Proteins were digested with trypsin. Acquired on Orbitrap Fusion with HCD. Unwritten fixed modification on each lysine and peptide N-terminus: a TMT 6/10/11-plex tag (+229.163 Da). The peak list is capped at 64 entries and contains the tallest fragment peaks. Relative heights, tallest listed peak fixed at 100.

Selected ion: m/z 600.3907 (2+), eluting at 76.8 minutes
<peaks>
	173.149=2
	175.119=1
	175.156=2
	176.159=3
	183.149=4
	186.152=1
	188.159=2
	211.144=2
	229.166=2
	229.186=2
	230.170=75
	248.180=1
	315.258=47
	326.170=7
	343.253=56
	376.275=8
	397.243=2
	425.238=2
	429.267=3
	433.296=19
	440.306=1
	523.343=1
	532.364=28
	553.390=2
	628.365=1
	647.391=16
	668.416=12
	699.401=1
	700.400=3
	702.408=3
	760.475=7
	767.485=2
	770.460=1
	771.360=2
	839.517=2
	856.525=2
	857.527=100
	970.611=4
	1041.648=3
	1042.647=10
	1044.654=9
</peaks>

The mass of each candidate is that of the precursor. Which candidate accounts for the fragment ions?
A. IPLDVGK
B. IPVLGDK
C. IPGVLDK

IPLDVGK, listed as A. How many b and y ions match? 12 for A, 6 for B and 6 for C.

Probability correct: 99%
Assignments:
183.149	internal PL-CO
211.144	internal PL
230.170	intact tag
315.258	a1
326.170	internal PLD
343.253	b1
376.275	y1
425.238	internal PLDV
429.267	y6++
433.296	y2
440.306	b2
532.364	y3
553.390	b3
647.391	y4
668.416	b4
760.475	y5
767.485	b5
839.517	y6-H2O
857.527	y6